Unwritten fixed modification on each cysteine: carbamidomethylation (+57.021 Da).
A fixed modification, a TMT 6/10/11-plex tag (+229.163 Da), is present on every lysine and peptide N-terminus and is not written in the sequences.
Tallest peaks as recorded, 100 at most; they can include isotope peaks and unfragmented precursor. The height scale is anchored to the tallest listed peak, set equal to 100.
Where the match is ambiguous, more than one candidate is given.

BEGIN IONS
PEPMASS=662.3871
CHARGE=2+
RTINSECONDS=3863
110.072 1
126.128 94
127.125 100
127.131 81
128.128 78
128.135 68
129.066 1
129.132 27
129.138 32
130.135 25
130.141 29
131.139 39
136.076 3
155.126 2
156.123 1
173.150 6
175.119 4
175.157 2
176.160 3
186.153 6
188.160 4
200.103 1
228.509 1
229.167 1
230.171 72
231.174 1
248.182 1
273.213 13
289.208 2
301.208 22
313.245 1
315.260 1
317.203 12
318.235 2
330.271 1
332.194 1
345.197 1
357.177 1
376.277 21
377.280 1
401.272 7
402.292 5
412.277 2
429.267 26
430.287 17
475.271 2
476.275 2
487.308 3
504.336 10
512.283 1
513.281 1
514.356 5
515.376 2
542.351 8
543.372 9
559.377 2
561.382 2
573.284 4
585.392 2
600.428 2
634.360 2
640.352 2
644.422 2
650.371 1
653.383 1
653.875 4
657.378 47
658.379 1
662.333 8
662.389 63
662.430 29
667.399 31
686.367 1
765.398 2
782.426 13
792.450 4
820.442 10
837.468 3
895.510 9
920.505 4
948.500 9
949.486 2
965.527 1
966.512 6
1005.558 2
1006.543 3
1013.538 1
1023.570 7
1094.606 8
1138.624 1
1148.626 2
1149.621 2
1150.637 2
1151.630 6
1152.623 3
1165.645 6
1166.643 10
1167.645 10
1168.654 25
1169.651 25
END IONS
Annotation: 376.277 -> y1 | 504.336 -> y2 | 667.399 -> y3 | 782.426 -> y4 | 895.510 -> y5 | 1023.570 -> y6 | 512.283 -> y6^2 | 301.208 -> b1 | 429.267 -> b2 | 542.351 -> b3 | 657.378 -> b4 | 820.442 -> b5 | 948.500 -> b6 | 487.308 -> y2-NH3 | 650.371 -> y3-NH3 | 765.398 -> y4-NH3 | 1005.558 -> y6-H2O | 1006.543 -> y6-NH3 | 640.352 -> b4-NH3 | 273.213 -> a1 | 401.272 -> a2 | 514.356 -> a3 | 792.450 -> a5 | 920.505 -> a6 | 653.383 -> precursor-H2O^2 | 653.875 -> precursor-NH3^2 | 662.389 -> precursor^2 | 357.177 -> int. QLD | 136.076 -> immonium Y | 230.171 -> cleaved tag | 126.128 -> reporter | 127.125 -> reporter | 127.131 -> reporter | 128.128 -> reporter | 128.135 -> reporter | 129.132 -> reporter | 129.138 -> reporter | 130.135 -> reporter | 130.141 -> reporter | 131.139 -> reporter | 231.174 -> cleaved tag M+1 | 377.280 -> y1 M+1 | 658.379 -> b4 M+1
Best candidate: AQLDYQK
Confidence: 0.99
Mods: only the fixed ones | Matched intensity: 79% | Bonds covered: 6 of 6 | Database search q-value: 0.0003 | Taxon: Saccharomyces cerevisiae | Measured neutral mass: 1322.760 Da | Order not fixed by the main ion series: none

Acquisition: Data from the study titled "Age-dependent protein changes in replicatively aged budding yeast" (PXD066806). This sample is of Saccharomyces cerevisiae origin. Experimental condition: strain: BY4743 (diploid); material: isolated nuclei. The protease used was trypsin. MS used: Q Exactive.